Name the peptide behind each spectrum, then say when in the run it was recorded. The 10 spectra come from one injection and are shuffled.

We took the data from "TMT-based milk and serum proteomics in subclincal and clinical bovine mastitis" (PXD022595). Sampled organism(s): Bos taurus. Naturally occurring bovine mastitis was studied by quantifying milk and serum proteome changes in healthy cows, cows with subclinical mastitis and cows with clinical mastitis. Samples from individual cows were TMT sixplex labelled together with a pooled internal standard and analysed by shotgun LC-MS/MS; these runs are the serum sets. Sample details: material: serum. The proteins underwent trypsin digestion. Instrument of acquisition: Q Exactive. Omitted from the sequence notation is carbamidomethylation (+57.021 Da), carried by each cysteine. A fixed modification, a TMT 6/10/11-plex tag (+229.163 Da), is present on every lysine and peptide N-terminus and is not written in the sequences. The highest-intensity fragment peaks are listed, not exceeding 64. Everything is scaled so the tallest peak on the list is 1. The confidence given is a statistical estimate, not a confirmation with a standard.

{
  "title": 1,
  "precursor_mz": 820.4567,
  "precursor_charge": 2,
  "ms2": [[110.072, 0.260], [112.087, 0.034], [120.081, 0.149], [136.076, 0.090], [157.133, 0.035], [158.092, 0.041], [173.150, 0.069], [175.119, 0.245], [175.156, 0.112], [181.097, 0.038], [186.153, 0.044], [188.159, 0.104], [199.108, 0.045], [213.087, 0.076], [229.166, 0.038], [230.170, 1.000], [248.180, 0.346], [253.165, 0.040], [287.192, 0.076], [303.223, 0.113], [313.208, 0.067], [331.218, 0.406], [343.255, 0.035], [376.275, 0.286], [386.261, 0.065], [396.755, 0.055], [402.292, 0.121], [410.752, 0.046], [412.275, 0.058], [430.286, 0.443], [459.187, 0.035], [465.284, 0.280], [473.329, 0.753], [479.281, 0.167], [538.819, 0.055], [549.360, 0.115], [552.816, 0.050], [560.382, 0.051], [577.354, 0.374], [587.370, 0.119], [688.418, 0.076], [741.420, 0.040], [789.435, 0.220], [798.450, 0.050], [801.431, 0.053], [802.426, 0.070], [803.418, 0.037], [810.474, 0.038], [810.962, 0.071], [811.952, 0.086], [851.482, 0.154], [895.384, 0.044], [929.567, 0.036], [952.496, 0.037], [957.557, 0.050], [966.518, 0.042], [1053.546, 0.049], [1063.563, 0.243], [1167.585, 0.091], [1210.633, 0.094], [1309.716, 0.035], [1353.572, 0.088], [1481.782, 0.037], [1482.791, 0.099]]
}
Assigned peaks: y1 +K 376.28; y2 +P 473.33; y3 +N 587.37; y4 +T 688.42; y5 +Y 851.48; y6 +D 966.52; y7 +P 1063.56; y8 +F 1210.63; b1 +T 331.22; b2 +V 430.29; b3 +F 577.35; b5 +PD 789.44; b6 +Y 952.50; b7 +T 1053.55; b8 +N 1167.59; b2-H2O 412.28; a1 303.22; a2 402.29; a3 549.36; precursor-NH3++ 811.95; internal PD 213.09; F immonium 120.08; Y immonium 136.08; tag ion 230.17
ID: TVFPDYTNPK
Estimated probability: 99%
Retention time: 74.6 min

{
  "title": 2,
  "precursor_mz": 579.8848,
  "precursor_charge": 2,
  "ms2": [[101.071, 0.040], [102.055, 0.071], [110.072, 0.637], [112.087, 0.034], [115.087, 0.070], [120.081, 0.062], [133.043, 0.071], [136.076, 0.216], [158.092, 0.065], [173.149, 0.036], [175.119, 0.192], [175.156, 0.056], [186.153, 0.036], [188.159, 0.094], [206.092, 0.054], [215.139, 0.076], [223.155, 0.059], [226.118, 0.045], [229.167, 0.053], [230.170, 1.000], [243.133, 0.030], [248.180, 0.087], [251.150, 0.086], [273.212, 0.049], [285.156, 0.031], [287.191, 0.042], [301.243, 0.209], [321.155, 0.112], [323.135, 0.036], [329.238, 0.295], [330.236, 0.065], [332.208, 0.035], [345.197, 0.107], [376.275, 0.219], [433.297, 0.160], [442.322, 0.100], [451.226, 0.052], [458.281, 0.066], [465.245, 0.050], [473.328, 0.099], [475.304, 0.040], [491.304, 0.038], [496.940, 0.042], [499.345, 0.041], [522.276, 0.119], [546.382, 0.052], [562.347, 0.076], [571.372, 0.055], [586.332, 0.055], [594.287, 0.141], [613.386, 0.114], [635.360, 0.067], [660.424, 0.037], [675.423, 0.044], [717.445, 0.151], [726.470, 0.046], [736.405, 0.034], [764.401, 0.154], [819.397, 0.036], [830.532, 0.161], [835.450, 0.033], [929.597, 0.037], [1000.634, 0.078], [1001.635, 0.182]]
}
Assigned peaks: y1 +K 376.28; y2 +G 433.30; y3 +I 546.38; y4 +N 660.42; y5 +G 717.45; y6 +I 830.53; b1 +V 329.24; b2 +I 442.32; b3 +G 499.35; b4 +N 613.39; b5 +I 726.47; a1 301.24; precursor-NH3++ 571.37; internal IGN 285.16; tag ion 230.17
ID: VIGNIGK
Estimated probability: 99%
Retention time: 67.3 min

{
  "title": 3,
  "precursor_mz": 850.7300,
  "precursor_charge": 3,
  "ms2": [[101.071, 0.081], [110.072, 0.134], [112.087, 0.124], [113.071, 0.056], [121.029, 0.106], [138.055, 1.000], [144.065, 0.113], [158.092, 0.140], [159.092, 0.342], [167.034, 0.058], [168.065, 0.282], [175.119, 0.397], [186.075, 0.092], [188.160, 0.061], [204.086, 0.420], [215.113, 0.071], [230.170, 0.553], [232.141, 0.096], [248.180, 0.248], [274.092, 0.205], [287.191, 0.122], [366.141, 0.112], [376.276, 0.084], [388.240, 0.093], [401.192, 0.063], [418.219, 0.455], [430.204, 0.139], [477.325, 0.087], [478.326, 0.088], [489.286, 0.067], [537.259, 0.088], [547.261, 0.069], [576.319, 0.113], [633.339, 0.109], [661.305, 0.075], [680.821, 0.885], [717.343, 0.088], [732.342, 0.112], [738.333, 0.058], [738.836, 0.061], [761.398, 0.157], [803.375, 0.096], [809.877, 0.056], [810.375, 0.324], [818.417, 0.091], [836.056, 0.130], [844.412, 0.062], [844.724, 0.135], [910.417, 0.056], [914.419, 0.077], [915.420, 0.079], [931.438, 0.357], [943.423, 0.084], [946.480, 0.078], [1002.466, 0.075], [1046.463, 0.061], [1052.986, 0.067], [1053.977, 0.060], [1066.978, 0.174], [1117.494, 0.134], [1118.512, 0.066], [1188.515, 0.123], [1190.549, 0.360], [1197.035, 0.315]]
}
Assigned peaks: y1 +R 175.12; y2 +G 232.14; y3 +W 418.22; y4 +E 547.26; y5 +N 661.31; y6 +A 732.34; y7 +A 803.38; y8 +Q 931.44; y9 +D 1046.46; y10 +A 1117.49; y12++ +SR 680.82; y13++ +D 738.33; b1 +G 287.19; b2 +T 388.24; b3 +T 489.29; b4 +S 576.32; b5 +G 633.34; b6 +Q 761.40; b7 +G 818.42; b8 +Q 946.48; b10 +ED 1190.55; b12++ +SR 717.34; b14++ +AD 810.38; b18++ 1002.47; b19++ +E 1066.98; y1-NH3 158.09; y2-NH3 215.11; y3-NH3 401.19; y8-NH3 914.42; precursor-H2O+++ 844.72; internal DSRA 430.20; Q immonium 101.07; R-NH3 immonium 112.09; W immonium 159.09; tag ion 230.17; y13++ isotope 738.84; y8-NH3 isotope 915.42
ID: GTTSGQGQEDSRADQAANEWGR
Estimated probability: 99%
Retention time: 53.1 min

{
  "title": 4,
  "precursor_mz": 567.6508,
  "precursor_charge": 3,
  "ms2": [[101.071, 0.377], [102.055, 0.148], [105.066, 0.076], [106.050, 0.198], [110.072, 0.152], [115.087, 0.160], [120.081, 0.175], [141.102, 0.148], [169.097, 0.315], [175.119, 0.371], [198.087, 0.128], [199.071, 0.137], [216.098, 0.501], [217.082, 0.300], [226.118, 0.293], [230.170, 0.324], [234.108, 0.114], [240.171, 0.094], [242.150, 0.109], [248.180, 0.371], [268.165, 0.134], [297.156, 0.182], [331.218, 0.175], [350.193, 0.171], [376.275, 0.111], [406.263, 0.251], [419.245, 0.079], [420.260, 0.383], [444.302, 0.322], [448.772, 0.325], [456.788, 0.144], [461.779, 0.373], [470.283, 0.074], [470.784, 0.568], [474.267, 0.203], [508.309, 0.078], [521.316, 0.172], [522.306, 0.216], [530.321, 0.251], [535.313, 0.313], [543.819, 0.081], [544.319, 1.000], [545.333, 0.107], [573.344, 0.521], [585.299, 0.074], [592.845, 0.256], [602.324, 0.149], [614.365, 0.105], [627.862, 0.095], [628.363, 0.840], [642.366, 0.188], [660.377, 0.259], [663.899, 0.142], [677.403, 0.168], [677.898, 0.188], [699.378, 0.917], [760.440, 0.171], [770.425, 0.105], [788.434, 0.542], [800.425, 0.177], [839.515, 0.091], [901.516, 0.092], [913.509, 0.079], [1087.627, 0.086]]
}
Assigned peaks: y1 +R 175.12; y4 +AVE 474.27; y5 +Q 602.32; y6 +P 699.38; y6++ 350.19; y7 +T 800.43; y8 +L 913.51; b1 +T 331.22; b2 +L 444.30; b3 +E 573.34; b4 +S 660.38; b5 +Q 788.43; b6 +L 901.52; y5-NH3 585.30; b4-H2O 642.37; b5-H2O 770.43; a5 760.44; internal PQA 297.16; Q immonium 101.07; E immonium 102.06; tag ion 230.17
ID: TLESQLTPQAVER
Estimated probability: 99%
Retention time: 69.3 min

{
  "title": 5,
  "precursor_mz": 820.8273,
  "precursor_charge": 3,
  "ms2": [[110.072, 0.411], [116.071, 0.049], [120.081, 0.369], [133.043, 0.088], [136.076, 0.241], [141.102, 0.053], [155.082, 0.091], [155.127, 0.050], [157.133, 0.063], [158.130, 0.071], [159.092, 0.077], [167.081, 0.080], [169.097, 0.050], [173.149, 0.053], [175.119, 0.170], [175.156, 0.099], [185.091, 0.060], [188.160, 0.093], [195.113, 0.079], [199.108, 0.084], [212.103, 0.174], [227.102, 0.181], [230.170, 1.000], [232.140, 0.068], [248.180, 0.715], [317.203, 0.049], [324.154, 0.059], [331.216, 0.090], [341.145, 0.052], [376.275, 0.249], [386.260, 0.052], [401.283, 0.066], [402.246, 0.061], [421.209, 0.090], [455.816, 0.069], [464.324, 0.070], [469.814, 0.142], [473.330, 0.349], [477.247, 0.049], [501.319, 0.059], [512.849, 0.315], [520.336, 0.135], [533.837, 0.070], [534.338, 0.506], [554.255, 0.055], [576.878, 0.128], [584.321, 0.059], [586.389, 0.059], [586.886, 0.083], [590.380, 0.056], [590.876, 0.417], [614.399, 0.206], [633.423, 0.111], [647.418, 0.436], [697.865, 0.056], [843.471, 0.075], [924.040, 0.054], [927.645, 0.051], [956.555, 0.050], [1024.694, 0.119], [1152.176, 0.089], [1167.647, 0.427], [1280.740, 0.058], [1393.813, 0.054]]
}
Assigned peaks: y1 +R 175.12; y2 +G 232.14; y4 +AV 402.25; y5 +V 501.32; y6 +L 614.40; y8 +ND 843.47; y9 +L 956.56; y11 +PN 1167.65; y11++ 584.32; y12 +L 1280.74; y13 +L 1393.81; b1 +T 331.22; b3++ +IK 401.28; b4++ +H 469.81; b5++ +E 534.34; b6++ +L 590.88; b7++ +L 647.42; b12++ 924.04; internal PNLND 554.26; H immonium 110.07; tag ion 230.17
ID: TIKHELLPNLNDLVAVGR
Estimated probability: 99%
Retention time: 88.6 min

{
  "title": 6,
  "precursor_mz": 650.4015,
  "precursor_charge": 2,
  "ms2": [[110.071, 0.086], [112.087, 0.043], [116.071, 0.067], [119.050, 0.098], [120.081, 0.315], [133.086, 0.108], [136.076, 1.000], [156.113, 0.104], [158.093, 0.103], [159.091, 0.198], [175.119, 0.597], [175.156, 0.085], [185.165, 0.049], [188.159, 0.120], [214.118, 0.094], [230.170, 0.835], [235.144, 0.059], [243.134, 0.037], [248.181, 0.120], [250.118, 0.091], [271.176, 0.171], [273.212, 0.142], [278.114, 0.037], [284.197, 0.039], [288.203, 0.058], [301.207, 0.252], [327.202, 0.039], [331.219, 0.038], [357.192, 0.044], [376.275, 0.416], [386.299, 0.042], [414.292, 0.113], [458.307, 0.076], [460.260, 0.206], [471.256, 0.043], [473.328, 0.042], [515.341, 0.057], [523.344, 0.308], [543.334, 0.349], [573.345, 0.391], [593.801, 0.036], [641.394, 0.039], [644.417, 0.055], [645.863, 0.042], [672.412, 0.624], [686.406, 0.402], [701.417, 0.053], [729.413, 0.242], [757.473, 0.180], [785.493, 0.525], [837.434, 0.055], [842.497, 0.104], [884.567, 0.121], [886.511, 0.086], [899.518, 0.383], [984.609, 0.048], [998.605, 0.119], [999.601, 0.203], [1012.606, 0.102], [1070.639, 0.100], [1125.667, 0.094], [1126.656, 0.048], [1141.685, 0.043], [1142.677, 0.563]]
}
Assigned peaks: y1 +R 175.12; y2 +I 288.20; y4 +GL 458.31; y6 +WL 757.47; y7 +E 886.51; y8 +L 999.60; b1 +A 301.21; b2 +L 414.29; b3 +E 543.33; b4 +W 729.41; b5 +L 842.50; b6 +G 899.52; b7 +L 1012.61; y1-NH3 158.09; y2-NH3 271.18; a1 273.21; a2 386.30; a3 515.34; a4 701.42; a7 984.61; precursor-H2O++ 641.39; internal LGL 284.20; internal WLG 357.19; R-NH3 immonium 112.09; W immonium 159.09; tag ion 230.17
ID: ALEWLGLIR
Estimated probability: 99%
Retention time: 103.2 min

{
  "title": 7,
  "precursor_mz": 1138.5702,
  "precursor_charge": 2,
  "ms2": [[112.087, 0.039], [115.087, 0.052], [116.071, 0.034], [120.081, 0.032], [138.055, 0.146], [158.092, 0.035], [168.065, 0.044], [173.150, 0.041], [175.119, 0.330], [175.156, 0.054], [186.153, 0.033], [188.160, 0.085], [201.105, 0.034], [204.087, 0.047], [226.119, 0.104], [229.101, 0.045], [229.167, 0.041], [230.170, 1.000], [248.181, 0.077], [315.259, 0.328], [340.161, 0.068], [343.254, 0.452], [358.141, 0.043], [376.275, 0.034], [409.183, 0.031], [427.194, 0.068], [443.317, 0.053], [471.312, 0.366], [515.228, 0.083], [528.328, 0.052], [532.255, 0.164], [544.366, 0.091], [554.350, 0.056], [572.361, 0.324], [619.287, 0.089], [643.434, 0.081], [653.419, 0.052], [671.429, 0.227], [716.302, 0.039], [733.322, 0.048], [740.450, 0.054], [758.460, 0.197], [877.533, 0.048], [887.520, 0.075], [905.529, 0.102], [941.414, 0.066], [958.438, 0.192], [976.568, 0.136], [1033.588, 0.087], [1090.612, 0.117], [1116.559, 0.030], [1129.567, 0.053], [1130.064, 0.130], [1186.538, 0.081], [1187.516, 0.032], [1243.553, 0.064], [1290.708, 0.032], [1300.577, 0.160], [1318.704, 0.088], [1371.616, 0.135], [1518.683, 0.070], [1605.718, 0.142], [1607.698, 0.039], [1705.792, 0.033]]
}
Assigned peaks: y1 +R 175.12; y4 +PME 532.26; y5 +S 619.29; y6 +N 733.32; y8 +PQ 958.44; y10 +PM 1186.54; y11 +G 1243.55; y12 +G 1300.58; y13 +A 1371.62; y14 +F 1518.68; y15 +S 1605.72; b1 +I 343.25; b2 +Q 471.31; b3 +T 572.36; b4 +V 671.43; b5 +S 758.46; b6 +F 905.53; b7 +A 976.57; b8 +G 1033.59; b9 +G 1090.61; b11 +PM 1318.70; y1-NH3 158.09; y4-NH3 515.23; y6-NH3 716.30; y8-NH3 941.41; b3-H2O 554.35; b4-H2O 653.42; b5-H2O 740.45; b6-H2O 887.52; a1 315.26; a2 443.32; a3 544.37; a4 643.43; a6 877.53; a11 1290.71; precursor-H2O++ 1129.57; precursor-NH3++ 1130.06; internal PM-CO 201.11; internal PQ 226.12; internal PM 229.10; internal PQN 340.16; internal PME 358.14; internal PQNS 427.19; R-NH3 immonium 112.09; F immonium 120.08; tag ion 230.17
ID: IQTVSFAGGPMPQNSPMER
Estimated probability: 99%
Retention time: 80.2 min

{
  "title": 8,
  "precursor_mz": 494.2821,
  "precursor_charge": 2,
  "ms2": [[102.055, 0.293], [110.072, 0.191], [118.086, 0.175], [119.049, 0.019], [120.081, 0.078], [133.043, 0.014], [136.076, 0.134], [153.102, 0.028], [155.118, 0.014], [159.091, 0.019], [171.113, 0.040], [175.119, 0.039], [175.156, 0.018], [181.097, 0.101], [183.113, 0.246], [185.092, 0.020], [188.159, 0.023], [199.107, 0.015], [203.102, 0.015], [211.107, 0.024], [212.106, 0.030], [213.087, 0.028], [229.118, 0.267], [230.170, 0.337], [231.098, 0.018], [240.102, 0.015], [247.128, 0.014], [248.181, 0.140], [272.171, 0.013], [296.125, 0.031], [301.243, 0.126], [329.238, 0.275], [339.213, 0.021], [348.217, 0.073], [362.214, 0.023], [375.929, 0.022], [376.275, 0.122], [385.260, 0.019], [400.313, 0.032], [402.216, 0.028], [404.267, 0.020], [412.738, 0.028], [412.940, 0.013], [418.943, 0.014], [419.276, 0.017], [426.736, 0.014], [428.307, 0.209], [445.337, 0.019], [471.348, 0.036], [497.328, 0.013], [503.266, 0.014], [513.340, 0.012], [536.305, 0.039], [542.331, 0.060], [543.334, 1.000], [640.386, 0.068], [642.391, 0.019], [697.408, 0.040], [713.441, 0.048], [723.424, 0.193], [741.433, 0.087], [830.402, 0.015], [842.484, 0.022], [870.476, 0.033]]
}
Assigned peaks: y1 +V 118.09; y2 +E 247.13; b1 +V 329.24; b2 +V 428.31; b3 +D 543.33; b4 +P 640.39; b5 +T 741.43; b6 +E 870.48; y2-H2O 229.12; b5-H2O 723.42; a1 301.24; a2 400.31; a5 713.44; a6 842.48; internal PT-CO 171.11; internal PT-H2O 181.10; internal DP-CO 185.09; internal PT 199.11; internal TE-CO 203.10; internal DP 213.09; internal TE 231.10; E immonium 102.06; tag ion 230.17
ID: VVDPTEV
Estimated probability: 99%
Retention time: 76.2 min

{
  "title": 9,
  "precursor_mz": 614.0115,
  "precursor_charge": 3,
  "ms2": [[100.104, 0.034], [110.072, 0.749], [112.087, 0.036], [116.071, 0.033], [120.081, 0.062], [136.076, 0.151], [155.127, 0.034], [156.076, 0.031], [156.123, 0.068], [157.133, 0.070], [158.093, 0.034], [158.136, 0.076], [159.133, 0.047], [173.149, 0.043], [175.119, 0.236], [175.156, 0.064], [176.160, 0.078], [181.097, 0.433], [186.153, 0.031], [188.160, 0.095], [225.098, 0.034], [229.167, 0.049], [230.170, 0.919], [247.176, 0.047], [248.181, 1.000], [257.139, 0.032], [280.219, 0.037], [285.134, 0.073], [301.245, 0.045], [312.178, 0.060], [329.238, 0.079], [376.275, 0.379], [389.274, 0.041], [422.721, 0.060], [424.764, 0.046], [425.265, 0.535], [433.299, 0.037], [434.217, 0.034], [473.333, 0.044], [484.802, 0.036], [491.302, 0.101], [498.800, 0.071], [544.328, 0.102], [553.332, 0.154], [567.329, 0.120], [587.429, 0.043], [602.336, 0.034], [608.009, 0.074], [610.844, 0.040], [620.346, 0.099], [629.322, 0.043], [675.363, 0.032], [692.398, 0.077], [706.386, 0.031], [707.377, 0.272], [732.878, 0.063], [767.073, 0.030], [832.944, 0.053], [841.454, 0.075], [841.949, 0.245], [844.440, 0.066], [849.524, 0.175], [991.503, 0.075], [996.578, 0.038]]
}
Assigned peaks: y1 +K 376.28; y2 +D 491.30; y3 +E 620.35; y4 +S 707.38; y5 +H 844.44; y5++ 422.72; y6 +F 991.50; b1 +K 587.43; b3 +FD 849.52; b3++ 425.27; b4++ +F 498.80; b5++ +H 567.33; b6++ +S 610.84; b7++ +E 675.36; b8++ +D 732.88; y3-H2O 602.34; precursor-H2O+++ 608.01; H immonium 110.07; F immonium 120.08; tag ion 230.17
ID: KFDFHSEDK
Estimated probability: 99%
Retention time: 61.9 min

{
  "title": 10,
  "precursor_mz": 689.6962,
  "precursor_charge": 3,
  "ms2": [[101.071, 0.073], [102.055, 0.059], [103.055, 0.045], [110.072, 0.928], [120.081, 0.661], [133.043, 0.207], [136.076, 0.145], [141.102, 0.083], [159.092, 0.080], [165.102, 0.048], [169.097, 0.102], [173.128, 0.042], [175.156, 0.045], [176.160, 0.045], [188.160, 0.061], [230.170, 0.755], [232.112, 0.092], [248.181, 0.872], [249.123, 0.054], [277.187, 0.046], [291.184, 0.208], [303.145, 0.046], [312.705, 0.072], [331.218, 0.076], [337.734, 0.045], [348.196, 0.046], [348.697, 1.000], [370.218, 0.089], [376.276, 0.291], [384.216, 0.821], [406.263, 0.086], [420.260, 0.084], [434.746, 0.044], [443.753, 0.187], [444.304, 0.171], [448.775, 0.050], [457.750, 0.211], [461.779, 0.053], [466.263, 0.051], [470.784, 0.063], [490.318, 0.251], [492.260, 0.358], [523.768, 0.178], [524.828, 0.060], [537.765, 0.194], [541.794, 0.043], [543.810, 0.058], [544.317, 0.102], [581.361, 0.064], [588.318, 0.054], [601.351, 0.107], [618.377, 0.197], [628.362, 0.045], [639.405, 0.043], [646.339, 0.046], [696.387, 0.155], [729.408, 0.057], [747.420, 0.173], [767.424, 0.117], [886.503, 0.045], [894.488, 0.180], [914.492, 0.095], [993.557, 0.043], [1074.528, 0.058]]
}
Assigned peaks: y1 +K 376.28; y2 +N 490.32; y3 +Q 618.38; y4 +E 747.42; y5 +F 894.49; y6 +V 993.56; b1 +T 331.22; b2 +L 444.30; b3 +H 581.36; b3++ 291.18; b4 +D 696.39; b4++ 348.70; b5 +A 767.42; b5++ 384.22; b6 +F 914.49; b6++ 457.75; b7 +C 1074.53; b7++ 537.77; y3-NH3 601.35; y4-H2O 729.41; a6 886.50; Q immonium 101.07; E immonium 102.06; H immonium 110.07; F immonium 120.08; C(cam) immonium 133.04; tag ion 230.17
ID: TLHDAFCVFEQNK
Estimated probability: 99%
Retention time: 86.2 min